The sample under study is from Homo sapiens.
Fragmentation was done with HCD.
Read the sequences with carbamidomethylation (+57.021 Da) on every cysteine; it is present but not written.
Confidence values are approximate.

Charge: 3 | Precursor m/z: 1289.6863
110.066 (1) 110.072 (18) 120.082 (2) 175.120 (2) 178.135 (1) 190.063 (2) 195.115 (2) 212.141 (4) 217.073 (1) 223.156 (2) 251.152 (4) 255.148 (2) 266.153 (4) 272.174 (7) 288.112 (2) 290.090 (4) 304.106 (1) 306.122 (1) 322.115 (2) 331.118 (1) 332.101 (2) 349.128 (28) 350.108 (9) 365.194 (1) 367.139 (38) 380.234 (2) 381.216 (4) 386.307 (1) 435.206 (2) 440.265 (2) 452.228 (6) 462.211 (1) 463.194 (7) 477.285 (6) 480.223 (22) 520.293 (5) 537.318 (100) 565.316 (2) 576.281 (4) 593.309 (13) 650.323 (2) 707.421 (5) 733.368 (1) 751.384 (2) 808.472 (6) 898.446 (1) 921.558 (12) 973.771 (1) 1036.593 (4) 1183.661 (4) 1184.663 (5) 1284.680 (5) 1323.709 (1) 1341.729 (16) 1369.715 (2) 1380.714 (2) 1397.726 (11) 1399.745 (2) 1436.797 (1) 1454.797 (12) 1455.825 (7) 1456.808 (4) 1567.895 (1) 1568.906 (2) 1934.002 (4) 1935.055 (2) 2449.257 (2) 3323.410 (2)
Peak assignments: y5 (537.318) | y24^2 (1341.729) | y9 (921.558) | y2 (272.174) | y8 (808.472) | b5-H2O (477.285) | y5-NH3 (520.293) | y7 (707.421) | y11 M+1 (1184.663) | PPA internal (266.153) | y11 (1183.661) | y10 (1036.593) | a3 (255.148) | y4 (440.265) | immonium F (120.082) | y1 (175.120)
Proposed sequence: QPGVLIQ(+0.98)VYEGERAMTKDNNLLGRFDLTGIPPAPR
Probability: 45%
Other possibilities: QPGVLIQVYEGERAMTKDNN(+0.98)LLGRFDLTGIPPAPR (prob. 20%); QPGVLIQVYEGERAMTKDN(+0.98)NLLGRFDLTGIPPAPR (prob. 20%)
Too few site-determining ions to place the modification firmly.
Protein: Heat shock 70 kDa protein 1-like (HSPA1L, P34931) | Species: Homo sapiens